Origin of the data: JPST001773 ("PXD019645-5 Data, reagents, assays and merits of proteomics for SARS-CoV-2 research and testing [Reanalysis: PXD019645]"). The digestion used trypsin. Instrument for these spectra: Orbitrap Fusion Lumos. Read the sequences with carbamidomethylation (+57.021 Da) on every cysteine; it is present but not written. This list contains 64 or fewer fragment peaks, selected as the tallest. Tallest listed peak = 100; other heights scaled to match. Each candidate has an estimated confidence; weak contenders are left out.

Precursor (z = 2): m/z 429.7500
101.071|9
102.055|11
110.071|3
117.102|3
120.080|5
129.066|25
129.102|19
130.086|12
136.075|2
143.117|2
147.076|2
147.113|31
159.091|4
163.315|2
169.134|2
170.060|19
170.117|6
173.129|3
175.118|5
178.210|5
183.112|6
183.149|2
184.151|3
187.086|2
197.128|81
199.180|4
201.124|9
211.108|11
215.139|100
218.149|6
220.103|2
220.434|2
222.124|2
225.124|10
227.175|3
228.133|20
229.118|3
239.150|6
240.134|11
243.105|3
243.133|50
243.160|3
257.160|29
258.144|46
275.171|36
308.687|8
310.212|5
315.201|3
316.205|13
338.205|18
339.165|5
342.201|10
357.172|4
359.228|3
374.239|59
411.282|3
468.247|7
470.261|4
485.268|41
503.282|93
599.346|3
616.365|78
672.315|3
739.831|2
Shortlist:
#1 EIIEVQK, high
Modifications: none
Theoretical neutral mass: 857.4858 Da
Bonds covered: 5 of 6
Observed mass: 857.485 Da
Peak identities: imm. Q 101.071, a1+ 102.055, y1-H2O+ 129.102, y1-NH3+ 130.086, y1+ 147.113, int(II-CO) 199.180, int(EV-CO) 201.124, int(EV-H2O) 211.108, a2+ 215.139, b2-H2O+ 225.124, int(II) 227.175, int(VQ) 228.133, int(EV) 229.118, b2+ 243.133, y2-H2O+ 257.160, y2-NH3+ 258.144, y2+ 275.171, y5++ 308.687, b3-H2O+ 338.205, int(IEV) 342.201, y3+ 374.239, int(IEVQ) 470.261, y4-H2O+ 485.268, y4+ 503.282, y5+ 616.365